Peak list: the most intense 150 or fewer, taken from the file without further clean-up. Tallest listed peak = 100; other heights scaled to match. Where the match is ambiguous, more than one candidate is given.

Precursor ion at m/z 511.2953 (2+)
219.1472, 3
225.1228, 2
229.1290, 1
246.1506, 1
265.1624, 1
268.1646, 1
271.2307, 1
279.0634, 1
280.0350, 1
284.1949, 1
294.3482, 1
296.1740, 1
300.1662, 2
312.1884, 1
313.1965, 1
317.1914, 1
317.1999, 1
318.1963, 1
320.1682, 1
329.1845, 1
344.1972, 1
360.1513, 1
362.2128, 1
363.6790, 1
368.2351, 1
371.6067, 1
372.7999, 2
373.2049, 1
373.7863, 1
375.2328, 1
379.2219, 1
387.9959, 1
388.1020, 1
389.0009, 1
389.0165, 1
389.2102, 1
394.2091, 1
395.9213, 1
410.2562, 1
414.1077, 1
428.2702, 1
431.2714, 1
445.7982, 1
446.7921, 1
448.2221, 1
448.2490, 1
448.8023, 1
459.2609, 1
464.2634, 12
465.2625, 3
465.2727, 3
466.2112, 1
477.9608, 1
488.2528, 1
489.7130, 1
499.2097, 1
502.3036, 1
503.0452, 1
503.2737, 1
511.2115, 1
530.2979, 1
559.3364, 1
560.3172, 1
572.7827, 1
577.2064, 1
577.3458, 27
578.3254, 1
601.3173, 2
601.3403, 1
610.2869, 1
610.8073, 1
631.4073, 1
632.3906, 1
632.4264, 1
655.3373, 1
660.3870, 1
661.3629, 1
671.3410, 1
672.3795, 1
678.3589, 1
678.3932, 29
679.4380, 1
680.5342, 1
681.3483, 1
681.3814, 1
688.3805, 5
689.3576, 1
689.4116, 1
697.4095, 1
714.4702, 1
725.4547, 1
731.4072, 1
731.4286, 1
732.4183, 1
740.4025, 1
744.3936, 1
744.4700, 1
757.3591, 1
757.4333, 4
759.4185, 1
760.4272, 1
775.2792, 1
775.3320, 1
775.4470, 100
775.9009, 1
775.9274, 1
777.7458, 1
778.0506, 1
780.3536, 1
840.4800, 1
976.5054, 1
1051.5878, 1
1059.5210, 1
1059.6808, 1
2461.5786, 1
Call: FVPTIFAAR
Reliability: confident, 99%
Modified residues: none | Formula: C50H76N12O11 | Calculated mass: 1020.5757 Da | Cleavages seen: 5 of 8 | Protein: Small ribosomal subunit protein uS4 (rpsD, Q57DS5) | Protein's organism: Brucella abortus | Precursor neutral mass: 1020.576 Da | Order not fixed by the main ion series: F1-V2, A7-R9
Peaks accounted for: 317.1914 = y(3)+, 464.2634 = y(4)+, 577.3458 = y(5)+, 678.3932 = y(6)+, 775.4470 = y(7)+, 344.1972 = b(3)+, 229.1290 = y(2)-NH3+, 300.1662 = y(3)-NH3+, 560.3172 = y(5)-NH3+, 660.3870 = y(6)-H2O+, 661.3629 = y(6)-NH3+, 757.4333 = y(7)-H2O+, 379.2219 = y(7)-H2O++, 219.1472 = a(2)+, 459.2609 = int. PTIF, 530.2979 = int. PTIFA, 465.2625 = y(4)+ isotope

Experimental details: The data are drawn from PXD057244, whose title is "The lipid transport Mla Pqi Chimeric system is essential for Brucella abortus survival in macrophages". Organism(s): Brucella abortus. Experimental condition: material: cell lysate; extract: Strep-tag affinity pull-down of MpcA (MagStrep XT beads). Digestion: trypsin. The data come from timsTOF Pro.